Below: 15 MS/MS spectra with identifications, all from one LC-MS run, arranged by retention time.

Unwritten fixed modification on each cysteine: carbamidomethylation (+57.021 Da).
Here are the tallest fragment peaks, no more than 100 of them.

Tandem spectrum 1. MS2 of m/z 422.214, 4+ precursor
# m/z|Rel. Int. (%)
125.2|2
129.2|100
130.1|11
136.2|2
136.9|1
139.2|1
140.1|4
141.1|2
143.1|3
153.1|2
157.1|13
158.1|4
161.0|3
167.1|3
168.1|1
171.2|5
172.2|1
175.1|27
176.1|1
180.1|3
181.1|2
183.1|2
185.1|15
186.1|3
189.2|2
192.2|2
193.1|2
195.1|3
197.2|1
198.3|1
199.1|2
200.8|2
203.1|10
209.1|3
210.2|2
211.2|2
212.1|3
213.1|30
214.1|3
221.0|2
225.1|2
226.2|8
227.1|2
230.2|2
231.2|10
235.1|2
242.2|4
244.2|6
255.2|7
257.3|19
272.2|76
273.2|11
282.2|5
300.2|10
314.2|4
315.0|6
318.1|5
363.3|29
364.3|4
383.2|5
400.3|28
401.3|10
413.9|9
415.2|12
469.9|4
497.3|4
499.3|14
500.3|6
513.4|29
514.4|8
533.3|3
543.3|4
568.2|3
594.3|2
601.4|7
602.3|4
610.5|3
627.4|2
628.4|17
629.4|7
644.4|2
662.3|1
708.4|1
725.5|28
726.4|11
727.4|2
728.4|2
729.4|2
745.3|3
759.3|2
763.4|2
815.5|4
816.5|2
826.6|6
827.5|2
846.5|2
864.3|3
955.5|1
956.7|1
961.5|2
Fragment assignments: y1 175.1; y3 400.3; y4 513.4; y4++ 257.3; y5 628.4; y6 725.5; y6++ 363.3; y7 826.6; y7++ 413.9; y8 955.5; b2 185.1; b3 300.2; b4 415.2; b5 543.3; y2-NH3 255.2; b2-H2O 167.1; b3-H2O 282.2; a2 or y1-H2O 157.1; y2 or a3 272.2; y3 isotope 401.3; y4 isotope 514.4; y5 isotope 629.4; y6 isotope 726.4; y7 isotope 827.5
Sequences that fit: {"PSDDKSTETPDIKPR": "firm"}
PTMs: none | Species: Mycolicibacterium smegmatis | Neutral mass: 1684.827 Da | Stretches of unproven order: P1-S2, S6-T7, K13-P14

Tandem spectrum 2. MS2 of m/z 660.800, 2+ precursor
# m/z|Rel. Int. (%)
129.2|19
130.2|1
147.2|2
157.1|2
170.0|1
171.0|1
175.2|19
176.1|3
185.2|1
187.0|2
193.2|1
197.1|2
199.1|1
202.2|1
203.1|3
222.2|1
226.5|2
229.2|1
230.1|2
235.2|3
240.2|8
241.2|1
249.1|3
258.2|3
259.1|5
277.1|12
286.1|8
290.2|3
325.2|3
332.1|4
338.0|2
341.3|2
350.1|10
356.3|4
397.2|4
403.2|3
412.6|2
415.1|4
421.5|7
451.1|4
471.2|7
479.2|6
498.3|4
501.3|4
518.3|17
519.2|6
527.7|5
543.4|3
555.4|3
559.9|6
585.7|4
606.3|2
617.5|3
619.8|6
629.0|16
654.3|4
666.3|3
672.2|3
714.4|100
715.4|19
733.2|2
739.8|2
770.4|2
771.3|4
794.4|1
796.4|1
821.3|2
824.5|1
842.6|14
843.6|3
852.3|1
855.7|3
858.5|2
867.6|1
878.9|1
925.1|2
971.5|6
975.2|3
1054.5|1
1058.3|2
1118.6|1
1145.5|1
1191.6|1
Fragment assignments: y1 175.2; y2 290.2; y4 518.3; y6 714.4; y7 842.6; y8 971.5; y9++ 559.9; b2 203.1; b3 350.1; b4 479.2; y3-H2O 403.2; y4-NH3 501.3; b3-H2O 332.1; y4 isotope 519.2; y6 isotope 715.4; y7 isotope 843.6
Sequences that fit: {"SDM[Oxidation]EKPVPMDR": "firm"}
PTMs: oxidation on M3 | Species: Mycolicibacterium smegmatis | Neutral mass: 1319.585 Da | Stretches of unproven order: S1-D2, P6-V7, P8-M9

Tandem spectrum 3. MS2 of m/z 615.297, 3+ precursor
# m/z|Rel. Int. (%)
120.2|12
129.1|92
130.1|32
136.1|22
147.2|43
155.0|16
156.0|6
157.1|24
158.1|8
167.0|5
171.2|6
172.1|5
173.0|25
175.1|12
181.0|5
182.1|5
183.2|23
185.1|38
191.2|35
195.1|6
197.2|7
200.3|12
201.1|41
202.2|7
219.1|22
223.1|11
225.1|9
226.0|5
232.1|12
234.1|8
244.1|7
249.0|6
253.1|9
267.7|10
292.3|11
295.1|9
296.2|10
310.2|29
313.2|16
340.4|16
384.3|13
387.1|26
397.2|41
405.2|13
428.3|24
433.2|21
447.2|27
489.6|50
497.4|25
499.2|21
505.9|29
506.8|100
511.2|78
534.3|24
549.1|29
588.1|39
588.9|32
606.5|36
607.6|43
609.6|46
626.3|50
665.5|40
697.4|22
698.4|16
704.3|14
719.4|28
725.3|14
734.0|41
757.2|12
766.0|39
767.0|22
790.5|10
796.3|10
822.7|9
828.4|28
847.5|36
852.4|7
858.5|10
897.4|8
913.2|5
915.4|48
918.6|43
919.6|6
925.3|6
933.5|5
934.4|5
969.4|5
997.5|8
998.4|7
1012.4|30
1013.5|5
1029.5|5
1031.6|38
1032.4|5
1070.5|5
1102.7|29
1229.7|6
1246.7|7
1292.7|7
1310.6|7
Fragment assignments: y1 147.2; y2 310.2; y3 397.2; y4 534.3; y4++ 267.7; y6 704.3; y12++ 697.4; y13++ 766.0; y13+++ 511.2; y14++ 822.7; b2 201.1; b9++ 497.4; b11++ 606.5; b12 1310.6; y1-H2O 129.1; b2-H2O 183.2; b3-H2O 296.2; b4-H2O 433.2; b12-H2O 1292.7; a2 173.0; prec-H2O+++ 609.6; Imm-Y 136.1
Sequences that fit: {"EAIHDGRVDM[Oxidation]AVHSYK": "firm"}
PTMs: oxidation on M10 | Species: Mycolicibacterium smegmatis | Neutral mass: 1842.869 Da | Stretches of unproven order: E1-A2, D5-D9

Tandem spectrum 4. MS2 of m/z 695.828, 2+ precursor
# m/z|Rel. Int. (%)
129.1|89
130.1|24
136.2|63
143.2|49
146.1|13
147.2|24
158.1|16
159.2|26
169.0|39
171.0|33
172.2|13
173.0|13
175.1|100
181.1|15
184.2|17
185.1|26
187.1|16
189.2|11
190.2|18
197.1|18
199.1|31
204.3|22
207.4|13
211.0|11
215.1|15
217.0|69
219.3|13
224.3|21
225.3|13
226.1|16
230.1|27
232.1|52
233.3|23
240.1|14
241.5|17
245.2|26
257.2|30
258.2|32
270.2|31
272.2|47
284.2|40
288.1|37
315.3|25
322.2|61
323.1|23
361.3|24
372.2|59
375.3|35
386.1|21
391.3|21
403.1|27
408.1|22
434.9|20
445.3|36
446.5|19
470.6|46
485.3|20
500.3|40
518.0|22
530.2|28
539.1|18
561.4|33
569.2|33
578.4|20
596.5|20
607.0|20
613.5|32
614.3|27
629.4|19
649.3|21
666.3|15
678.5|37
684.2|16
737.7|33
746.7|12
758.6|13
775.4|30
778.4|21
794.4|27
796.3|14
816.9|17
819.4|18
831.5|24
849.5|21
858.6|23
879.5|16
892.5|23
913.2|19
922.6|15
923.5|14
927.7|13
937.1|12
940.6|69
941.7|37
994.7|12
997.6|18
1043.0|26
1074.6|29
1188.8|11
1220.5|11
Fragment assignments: y1 147.2; y3 372.2; y4 485.3; y9 940.6; y9++ 470.6; b2 217.0; b3 288.1; y1-H2O 129.1; y2-H2O 257.2; b2-H2O 199.1; b3-H2O 270.2; b5-H2O 530.2; a2 189.2; Imm-Y 136.2; y9 isotope 941.7
Sequences that fit: {"ESAYPGGDELPQK": "firm"}
PTMs: none | Neutral mass: 1389.641 Da | Stretches of unproven order: E1-S2, P5-E9, P11-Q12

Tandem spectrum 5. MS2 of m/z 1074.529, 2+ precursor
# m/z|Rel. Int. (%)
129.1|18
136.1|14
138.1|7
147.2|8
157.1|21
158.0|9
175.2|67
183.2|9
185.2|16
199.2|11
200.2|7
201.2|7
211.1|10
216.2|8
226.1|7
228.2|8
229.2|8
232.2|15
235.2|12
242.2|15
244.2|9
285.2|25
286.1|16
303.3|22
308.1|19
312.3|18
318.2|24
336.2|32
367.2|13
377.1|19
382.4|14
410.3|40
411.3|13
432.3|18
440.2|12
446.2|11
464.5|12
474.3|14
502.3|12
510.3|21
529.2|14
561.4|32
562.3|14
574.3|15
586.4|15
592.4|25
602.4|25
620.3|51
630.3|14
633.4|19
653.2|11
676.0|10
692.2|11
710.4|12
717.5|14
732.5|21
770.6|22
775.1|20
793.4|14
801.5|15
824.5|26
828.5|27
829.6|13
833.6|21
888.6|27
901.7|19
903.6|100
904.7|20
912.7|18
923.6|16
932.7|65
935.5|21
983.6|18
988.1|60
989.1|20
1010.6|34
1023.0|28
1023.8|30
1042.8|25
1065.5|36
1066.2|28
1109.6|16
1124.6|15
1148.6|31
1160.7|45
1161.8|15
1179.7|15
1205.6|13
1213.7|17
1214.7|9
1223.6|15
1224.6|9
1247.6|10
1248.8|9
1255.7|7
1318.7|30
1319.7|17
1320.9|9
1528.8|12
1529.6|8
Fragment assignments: y1 175.2; y3 303.3; y4 432.3; y5 561.4; y8 935.5; y10 1148.6; y11 1247.6; y12 1318.7; y14 1528.8; y15++ 833.6; y17++ 932.7; b2 157.1; b3 285.2; b4 382.4; b6 620.3; b7 717.5; b9 901.7; b12 1213.7; y2-H2O 228.2; y2-NH3 229.2; b6-H2O 602.4; b10-NH3 983.6; a2 129.1; a6 592.4; prec-H2O++ 1065.5; y5 isotope 562.3; b12 isotope 1214.7; y11 isotope 1248.8; y12 isotope 1319.7; y14 isotope 1529.6
Sequences that fit: {"GVQPTHPIAVVNCVDEEGAR": "firm"}
PTMs: only the fixed ones | Species: Mycolicibacterium smegmatis | Neutral mass: 2147.043 Da | Stretches of unproven order: G1-V2, V11-N12, C13-D15, G18-A19

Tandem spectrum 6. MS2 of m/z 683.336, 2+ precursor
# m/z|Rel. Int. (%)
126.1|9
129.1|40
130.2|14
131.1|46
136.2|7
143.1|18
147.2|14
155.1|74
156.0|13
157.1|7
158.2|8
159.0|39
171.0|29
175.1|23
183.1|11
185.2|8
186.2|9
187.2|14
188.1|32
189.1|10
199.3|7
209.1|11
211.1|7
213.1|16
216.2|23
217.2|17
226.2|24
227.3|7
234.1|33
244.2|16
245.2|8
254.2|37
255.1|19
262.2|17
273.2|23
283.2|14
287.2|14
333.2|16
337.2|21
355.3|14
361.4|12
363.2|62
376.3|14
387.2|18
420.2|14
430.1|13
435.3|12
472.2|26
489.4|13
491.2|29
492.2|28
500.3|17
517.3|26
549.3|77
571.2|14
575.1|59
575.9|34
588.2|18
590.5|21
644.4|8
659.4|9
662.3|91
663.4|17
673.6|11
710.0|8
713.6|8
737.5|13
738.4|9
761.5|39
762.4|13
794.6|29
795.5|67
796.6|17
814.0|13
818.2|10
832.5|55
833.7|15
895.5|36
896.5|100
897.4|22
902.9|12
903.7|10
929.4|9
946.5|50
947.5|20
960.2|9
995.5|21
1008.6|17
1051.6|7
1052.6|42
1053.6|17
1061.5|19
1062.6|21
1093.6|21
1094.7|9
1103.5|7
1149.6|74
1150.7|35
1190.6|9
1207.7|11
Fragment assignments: y1 147.2; y3 363.2; y4 492.2; y5 549.3; y6 662.3; y7 761.5; y8 832.5; y9 946.5; y10 1093.6; y11 1207.7; b2 159.0; b3 273.2; b4 420.2; y1-H2O 129.1; y6-H2O 644.4; y11-NH3 1190.6; b5-NH3 517.3; a2 131.1; a11 1062.6; y6 isotope 663.4; y7 isotope 762.4; y8 isotope 833.7; y9 isotope 947.5; y10 isotope 1094.7
Sequences that fit: {"SANFNAVIGESEK": "firm"}
PTMs: none | Species: Mycolicibacterium smegmatis | Neutral mass: 1364.657 Da | Stretches of unproven order: S1-A2, S11-E12

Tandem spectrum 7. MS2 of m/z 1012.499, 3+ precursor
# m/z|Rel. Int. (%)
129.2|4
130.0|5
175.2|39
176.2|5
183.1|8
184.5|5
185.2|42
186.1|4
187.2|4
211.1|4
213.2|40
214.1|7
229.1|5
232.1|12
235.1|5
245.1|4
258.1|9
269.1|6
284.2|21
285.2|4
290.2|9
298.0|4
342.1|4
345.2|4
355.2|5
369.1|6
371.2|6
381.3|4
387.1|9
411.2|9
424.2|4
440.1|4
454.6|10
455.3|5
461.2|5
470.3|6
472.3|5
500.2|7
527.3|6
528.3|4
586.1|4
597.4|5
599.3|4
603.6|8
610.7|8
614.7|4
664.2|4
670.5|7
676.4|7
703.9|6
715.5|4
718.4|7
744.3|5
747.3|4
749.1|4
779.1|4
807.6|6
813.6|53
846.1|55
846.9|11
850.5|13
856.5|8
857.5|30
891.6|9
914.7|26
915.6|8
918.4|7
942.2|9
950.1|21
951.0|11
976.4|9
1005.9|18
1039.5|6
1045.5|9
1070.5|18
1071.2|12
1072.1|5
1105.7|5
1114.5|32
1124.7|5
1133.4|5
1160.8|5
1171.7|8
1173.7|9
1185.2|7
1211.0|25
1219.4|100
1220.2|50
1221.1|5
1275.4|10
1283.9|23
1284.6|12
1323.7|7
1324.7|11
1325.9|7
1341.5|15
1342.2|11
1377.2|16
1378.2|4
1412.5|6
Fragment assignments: y1 175.2; y2 290.2; y15++ 846.1; y16++ 914.7; y17++ 950.1; y19++ 1070.5; y20++ 1114.5; y22++ 1219.4; y23++ 1283.9; y24++ 1341.5; y26++ 1412.5; b2 213.2; b3 284.2; b4 355.2; b5 470.3; b6 599.3; a2 185.2; b18-H2O++ or y7-NH3 891.6
Sequences that fit: {"VLAADEPLSLQAHPSAAQAQEGFEREDR": "firm"}
PTMs: none | Species: Mycolicibacterium smegmatis | Neutral mass: 3034.475 Da | Stretches of unproven order: V1-L2, P7-L8, L10-Q11, P14-E26

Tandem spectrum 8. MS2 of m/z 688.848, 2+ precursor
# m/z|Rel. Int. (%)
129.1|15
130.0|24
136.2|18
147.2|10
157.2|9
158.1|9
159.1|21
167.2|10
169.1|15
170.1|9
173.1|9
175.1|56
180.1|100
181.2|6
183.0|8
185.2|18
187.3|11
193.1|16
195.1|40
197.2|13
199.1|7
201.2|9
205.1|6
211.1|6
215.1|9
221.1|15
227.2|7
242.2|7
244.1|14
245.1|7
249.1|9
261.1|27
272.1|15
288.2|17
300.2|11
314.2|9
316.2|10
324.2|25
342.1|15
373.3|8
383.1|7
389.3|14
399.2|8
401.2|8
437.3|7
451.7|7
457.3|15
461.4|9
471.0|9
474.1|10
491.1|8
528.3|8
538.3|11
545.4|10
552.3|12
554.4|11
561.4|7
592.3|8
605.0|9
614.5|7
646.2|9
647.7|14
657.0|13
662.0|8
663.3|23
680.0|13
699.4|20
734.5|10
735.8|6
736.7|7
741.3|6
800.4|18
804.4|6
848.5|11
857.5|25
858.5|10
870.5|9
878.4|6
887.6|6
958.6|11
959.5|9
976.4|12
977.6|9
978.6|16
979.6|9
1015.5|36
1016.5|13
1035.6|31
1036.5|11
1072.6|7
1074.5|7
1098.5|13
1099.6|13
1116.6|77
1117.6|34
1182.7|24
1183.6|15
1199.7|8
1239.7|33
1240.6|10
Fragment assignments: y1 175.1; y2 288.2; y3 389.3; y4 552.3; y5 699.4; y6 800.4; y7 857.5; y8 958.6; y9 1015.5; y10 1116.6; b2 261.1; y1-H2O 157.2; y1-NH3 158.1; b4-H2O 401.2; prec-H2O++ 680.0; Imm-Y 136.2; y7 isotope 858.5; y9 isotope 1016.5; y10 isotope 1117.6
Sequences that fit: {"IM[Oxidation]TGTGTFYTLR": "firm"}
PTMs: oxidation on M2 | Species: Mycolicibacterium smegmatis | Neutral mass: 1375.681 Da | Stretches of unproven order: I1-M2

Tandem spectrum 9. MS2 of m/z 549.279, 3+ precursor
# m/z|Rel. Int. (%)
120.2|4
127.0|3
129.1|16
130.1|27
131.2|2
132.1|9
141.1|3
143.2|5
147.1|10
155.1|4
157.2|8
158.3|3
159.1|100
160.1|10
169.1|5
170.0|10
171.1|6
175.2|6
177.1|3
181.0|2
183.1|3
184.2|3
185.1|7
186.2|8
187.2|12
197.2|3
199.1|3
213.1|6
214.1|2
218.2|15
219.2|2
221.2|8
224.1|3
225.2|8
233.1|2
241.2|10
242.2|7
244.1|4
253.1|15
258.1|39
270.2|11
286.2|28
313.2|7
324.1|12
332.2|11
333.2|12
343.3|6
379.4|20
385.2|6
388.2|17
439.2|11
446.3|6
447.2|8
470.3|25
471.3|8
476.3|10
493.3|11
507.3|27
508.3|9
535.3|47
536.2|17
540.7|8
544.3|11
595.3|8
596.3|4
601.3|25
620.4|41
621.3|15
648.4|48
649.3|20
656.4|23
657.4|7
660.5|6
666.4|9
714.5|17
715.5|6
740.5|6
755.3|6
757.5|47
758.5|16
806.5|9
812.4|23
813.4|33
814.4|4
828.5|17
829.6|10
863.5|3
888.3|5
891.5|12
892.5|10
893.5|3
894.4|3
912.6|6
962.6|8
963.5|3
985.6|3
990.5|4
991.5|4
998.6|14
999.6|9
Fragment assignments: y1 147.1; y2 218.2; y3 333.2; y4 470.3; y5 656.4; y6 755.3; y7 812.4; y8 998.6; b4 388.2; b5 535.3; b6 648.4; b8 891.5; b8++ 446.3; b9 990.5; y1-NH3 130.1; b2-NH3 197.2; a2 186.2; a5 507.3; a6 620.4; a1 or y1-H2O 129.1; Imm-F 120.2; Imm-W 159.1; y4 isotope 471.3; b5 isotope 536.2; b6 isotope 649.3; y8 isotope 999.6
Sequences that fit: {"RGSSFLWGVWHDAK": "firm"}
PTMs: none | Species: Mycolicibacterium smegmatis | Neutral mass: 1644.815 Da | Stretches of unproven order: R1-S4

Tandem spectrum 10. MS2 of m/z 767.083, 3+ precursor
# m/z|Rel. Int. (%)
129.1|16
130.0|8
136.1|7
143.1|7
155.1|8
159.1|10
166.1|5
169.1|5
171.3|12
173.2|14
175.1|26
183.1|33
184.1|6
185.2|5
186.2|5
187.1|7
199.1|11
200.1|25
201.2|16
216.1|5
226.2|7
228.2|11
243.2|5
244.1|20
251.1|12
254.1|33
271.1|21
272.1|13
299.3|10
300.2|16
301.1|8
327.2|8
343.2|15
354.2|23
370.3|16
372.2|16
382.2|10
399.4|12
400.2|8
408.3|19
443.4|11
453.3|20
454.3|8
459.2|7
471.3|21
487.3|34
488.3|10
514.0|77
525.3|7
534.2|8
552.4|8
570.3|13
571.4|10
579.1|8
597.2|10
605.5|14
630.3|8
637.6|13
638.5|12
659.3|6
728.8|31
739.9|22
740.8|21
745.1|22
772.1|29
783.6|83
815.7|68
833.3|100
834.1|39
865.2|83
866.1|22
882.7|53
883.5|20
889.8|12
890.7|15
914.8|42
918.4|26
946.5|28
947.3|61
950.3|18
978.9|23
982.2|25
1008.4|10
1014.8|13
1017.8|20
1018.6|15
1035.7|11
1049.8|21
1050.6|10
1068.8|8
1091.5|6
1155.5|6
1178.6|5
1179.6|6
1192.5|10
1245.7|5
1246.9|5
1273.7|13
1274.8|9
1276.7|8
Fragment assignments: y2 173.2; y6 487.3; b2 228.2; b3 343.2; b4 471.3; b19++ 1014.8; y2-H2O 155.1; y3-H2O 254.1; b4-H2O 453.3; a2 200.1; Imm-W 159.1; y6 isotope 488.3
Sequences that fit: {"KVDQIWLFAVEGVEVVGASVPG": "good", "VTAAGAVVSGVIPM[Oxidation]VDRGDIAAGR as its M+1 isotope": "speculative"}
The evidence is split between these peptides.
PTMs: none | Species: Mycolicibacterium smegmatis | Neutral mass: 2298.227 Da | Stretches of unproven order: K1-V2, I5-V16, G17-S19, P21-G22

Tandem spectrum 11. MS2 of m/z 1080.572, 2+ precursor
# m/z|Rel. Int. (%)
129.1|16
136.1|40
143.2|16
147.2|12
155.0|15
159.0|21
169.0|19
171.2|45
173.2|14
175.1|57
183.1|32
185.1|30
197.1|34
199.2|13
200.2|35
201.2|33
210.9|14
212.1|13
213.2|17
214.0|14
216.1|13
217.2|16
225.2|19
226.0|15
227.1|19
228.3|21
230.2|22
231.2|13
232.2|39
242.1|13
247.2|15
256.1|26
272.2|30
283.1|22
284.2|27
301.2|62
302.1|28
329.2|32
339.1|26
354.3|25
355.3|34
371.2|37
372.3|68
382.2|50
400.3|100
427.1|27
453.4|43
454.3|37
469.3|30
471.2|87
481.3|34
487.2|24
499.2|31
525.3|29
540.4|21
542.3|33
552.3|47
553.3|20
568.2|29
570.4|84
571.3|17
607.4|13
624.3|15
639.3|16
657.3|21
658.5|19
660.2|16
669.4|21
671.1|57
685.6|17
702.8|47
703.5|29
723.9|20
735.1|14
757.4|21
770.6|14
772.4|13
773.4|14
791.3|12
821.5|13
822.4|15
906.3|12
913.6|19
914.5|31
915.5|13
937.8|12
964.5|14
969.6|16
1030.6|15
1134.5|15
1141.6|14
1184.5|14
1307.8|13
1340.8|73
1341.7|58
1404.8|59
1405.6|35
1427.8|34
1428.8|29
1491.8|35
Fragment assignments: y1 175.1; y2 232.2; y7 821.5; y11 1307.8; y12 1404.8; y13 1491.8; b2 171.2; b4 371.2; b6 499.2; b7 570.4; b8 669.4; b6-H2O 481.3; b7-H2O 552.3; a2 143.2; a5 400.3; b7-H2O isotope 553.3; b7 isotope 571.3; y12 isotope 1405.6
Sequences that fit: {"VAVTGAAVSPPLFESM[Oxidation]ELLGR": "firm"}
PTMs: oxidation on M16 | Species: Mycolicibacterium smegmatis | Neutral mass: 2159.129 Da | Stretches of unproven order: V1-A2, V3-T4, G5-A6, P11-E14, S15-L19

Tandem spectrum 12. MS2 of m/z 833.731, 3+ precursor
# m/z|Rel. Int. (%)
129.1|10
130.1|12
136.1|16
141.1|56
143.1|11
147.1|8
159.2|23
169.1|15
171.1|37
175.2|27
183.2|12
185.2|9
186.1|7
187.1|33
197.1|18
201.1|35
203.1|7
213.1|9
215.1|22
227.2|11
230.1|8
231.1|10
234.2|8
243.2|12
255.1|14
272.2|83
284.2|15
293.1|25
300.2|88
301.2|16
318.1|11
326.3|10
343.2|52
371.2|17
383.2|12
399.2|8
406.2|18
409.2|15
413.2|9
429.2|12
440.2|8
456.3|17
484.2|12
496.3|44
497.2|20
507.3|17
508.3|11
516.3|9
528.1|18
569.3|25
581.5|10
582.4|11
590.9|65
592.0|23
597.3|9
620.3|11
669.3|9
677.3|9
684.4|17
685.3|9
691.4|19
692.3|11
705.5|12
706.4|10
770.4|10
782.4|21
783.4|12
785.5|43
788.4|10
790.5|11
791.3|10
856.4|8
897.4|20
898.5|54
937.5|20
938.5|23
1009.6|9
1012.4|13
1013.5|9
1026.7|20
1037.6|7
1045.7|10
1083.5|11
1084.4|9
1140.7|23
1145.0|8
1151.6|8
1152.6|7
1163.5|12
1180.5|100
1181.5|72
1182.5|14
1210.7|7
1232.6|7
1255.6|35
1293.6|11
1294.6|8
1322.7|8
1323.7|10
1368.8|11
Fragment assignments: y1 175.2; y3 409.2; y4 496.3; y7 782.4; y8 897.4; y9 1012.4; y10 1083.5; y11 1180.5; y11++ 590.9; y12 1293.6; b2 300.2; b5 705.5; a2 272.2; a5 677.3; b21++ or y11-NH3 1163.5; Imm-Y 136.1; Imm-W 159.2; y4 isotope 497.2; y7 isotope 783.4; y9 isotope 1013.5; y10 isotope 1084.4; y11 isotope 1181.5; y12 isotope 1294.6
Sequences that fit: {"LWYELLTESALPADDNGDSPHR": "firm"}
PTMs: none | Species: Mycolicibacterium smegmatis | Neutral mass: 2498.171 Da | Stretches of unproven order: L1-W2, Y3-L5, L6-A10, N16-D18, P20-H21

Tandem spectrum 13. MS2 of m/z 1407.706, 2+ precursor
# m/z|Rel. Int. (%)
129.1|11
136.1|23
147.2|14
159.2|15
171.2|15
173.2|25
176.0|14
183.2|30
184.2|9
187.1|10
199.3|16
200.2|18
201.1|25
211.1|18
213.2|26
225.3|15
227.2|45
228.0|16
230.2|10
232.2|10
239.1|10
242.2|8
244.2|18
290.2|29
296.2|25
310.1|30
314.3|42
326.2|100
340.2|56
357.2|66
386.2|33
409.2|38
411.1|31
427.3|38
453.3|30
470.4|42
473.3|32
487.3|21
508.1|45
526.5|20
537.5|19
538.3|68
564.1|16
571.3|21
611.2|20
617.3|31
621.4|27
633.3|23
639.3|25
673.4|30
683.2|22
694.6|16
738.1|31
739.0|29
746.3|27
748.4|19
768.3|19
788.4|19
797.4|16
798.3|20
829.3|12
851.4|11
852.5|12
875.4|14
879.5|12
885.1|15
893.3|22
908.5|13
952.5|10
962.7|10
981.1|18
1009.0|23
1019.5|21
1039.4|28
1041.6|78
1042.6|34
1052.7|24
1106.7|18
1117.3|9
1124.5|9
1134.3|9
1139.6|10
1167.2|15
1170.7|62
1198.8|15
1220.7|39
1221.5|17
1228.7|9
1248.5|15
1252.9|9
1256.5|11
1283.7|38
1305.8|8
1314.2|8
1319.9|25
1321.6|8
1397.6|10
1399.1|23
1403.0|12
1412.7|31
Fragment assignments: y2 290.2; y5 617.3; y6 746.3; y9 1041.6; y10 1170.7; y11 1283.7; y12 1412.7; y16++ 952.5; y19++ 1117.3; y20++ 1198.8; b6 683.2; b7 798.3; b9 1039.4; y3-NH3 386.2; b5-H2O 564.1; b8-H2O 893.3; b11-NH3 1248.5; a10 1124.5; Imm-Y 136.1; y9 isotope 1042.6
Sequences that fit: {"STDDYTDLQLLHELEPVVETLIDR": "firm"}
PTMs: none | Species: Mycolicibacterium smegmatis | Neutral mass: 2813.397 Da | Stretches of unproven order: S1-D4, L10-H12, P16-V18, T20-I22, D23-R24

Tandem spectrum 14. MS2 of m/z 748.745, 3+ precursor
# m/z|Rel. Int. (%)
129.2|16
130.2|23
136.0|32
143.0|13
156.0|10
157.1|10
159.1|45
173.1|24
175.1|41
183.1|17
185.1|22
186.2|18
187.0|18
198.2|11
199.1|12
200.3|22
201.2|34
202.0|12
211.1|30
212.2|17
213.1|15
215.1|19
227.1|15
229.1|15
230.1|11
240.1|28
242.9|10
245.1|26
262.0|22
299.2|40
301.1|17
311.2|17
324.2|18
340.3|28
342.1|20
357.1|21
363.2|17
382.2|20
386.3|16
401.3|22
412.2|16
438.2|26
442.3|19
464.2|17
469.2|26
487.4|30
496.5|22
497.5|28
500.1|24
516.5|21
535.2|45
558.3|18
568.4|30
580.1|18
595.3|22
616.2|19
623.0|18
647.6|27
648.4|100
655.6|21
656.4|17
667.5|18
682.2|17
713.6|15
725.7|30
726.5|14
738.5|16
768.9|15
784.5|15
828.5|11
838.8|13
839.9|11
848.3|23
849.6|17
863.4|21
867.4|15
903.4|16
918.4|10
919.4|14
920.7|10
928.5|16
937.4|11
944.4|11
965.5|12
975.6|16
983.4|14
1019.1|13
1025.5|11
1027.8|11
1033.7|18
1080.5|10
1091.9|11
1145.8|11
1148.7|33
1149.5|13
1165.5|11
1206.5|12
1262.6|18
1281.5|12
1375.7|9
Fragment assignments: y1 175.1; y2 262.0; y3 363.2; y4 464.2; y5 535.2; y6 648.4; y9 919.4; y11 1033.7; y12 1148.7; b6 487.4; y2-NH3 245.1; b3-H2O 240.1; b4-H2O 311.2; b5-H2O 382.2; b6-H2O 469.2; b7-H2O 568.4; b8-H2O 667.5; b11-H2O 965.5
Sequences that fit: {"GSIAASVVGQLLDGGATVIATTSR": "firm"}
PTMs: none | Species: Mycolicibacterium smegmatis | Neutral mass: 2243.213 Da | Stretches of unproven order: G1-S6, V7-L12, A16-V18

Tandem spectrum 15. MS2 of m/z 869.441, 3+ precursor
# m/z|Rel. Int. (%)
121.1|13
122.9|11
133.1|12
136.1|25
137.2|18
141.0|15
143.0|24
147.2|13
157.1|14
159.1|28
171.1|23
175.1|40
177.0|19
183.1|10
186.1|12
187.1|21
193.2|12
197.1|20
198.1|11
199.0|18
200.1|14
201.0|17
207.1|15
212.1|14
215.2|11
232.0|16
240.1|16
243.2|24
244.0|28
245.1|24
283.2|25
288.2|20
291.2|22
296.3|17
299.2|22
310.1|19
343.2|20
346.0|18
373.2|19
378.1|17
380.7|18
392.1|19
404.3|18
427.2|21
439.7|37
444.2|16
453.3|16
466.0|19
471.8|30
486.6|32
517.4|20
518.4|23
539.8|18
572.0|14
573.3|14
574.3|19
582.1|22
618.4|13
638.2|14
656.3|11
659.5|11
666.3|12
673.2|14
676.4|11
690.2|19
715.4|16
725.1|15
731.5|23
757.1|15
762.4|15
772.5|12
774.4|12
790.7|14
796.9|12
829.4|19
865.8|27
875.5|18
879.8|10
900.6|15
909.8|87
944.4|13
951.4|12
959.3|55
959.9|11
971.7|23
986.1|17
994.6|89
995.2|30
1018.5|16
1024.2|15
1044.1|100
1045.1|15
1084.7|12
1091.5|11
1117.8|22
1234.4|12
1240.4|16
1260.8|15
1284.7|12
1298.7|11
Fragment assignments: y1 175.1; y3 444.2; y4 573.3; y8 971.7; y8++ 486.6; y12++ 715.4; y15++ 909.8; y16++ 959.3; y17++ 994.6; y18++ 1044.1; y19++ 1117.8; b3 244.0; b7 690.2; b4 or y6++ 373.2; y14++ or b16-H2O++ 865.8; Imm-W 159.1
Sequences that fit: {"GADEFVAVSWDELTDLLATELRR": "firm"}
PTMs: none | Species: Mycolicibacterium smegmatis | Neutral mass: 2605.301 Da | Stretches of unproven order: G1-D3, S9-D11, E12-D15, L16-T19, L21-R22

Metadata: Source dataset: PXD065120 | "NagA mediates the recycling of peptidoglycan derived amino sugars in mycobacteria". The analysed material came from Mycolicibacterium smegmatis. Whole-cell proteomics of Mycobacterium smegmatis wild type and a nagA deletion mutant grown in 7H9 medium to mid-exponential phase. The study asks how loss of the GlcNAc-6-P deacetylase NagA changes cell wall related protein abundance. Experimental condition: material: whole cells; medium: Middlebrook 7H9; time: mid-exponential phase (OD600 0.8); genotype: wild type. Digest: trypsin. Measurements were performed with Orbitrap Fusion as the instrument. Fragments were measured at unit resolution, so match them within 0.5 m/z.